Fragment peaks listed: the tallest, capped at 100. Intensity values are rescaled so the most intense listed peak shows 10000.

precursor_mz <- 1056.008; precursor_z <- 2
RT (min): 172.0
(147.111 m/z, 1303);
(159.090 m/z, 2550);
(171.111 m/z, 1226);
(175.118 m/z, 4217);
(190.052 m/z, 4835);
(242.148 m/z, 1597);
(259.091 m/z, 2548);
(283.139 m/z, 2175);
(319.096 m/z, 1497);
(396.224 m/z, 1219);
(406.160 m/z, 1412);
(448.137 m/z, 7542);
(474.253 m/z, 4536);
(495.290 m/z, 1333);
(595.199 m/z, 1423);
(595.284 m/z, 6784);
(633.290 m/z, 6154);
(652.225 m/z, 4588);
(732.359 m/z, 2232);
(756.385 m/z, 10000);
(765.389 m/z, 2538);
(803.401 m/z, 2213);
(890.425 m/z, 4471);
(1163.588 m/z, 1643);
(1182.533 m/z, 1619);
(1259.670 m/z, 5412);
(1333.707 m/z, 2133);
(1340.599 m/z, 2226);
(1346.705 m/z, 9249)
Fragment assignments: 147.111 [y1+], 159.090 [Imm-W], 171.111 [int GI], 190.052 [b1+], 242.148 [int QL], 259.091 [int EE], 283.139 [int PGQ], 319.096 [b2+], 396.224 [int PGQL], 406.160 [int EEF], 448.137 [b3+], 495.290 [int PGQLV], 595.199 [b4+], 595.284 [y4+], 652.225 [b5+], 765.389 [y6+], 1259.670 [y11+], 1346.705 [y12+]
First choice: (+42.01)-M(+15.99)EEFGISPGQLVAVFWDK - near certain
Mods: acetylation on the N-terminus and oxidation on M1
Elemental formula: C98H143N21O29S
Theoretical neutral mass: 2110.0081 Da
Explained intensity: 59%
Protein: Anamorsin (Ciapin1, Q8WTY4)
Location: 1-18
Taxon: Mus musculus
Order not fixed by the main ion series: P8-V12, A13-V14, F15-D17

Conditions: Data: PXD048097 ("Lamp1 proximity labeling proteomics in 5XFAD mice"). The biological material was derived from Mus musculus. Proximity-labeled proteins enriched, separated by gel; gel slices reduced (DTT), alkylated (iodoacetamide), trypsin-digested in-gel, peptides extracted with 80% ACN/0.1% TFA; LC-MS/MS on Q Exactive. Recorded for this sample: treatment: proximity labeling with Lamp1 bait. Proteins were subjected to digestion with trypsin. How were the spectra acquired? On Q Exactive, using HCD.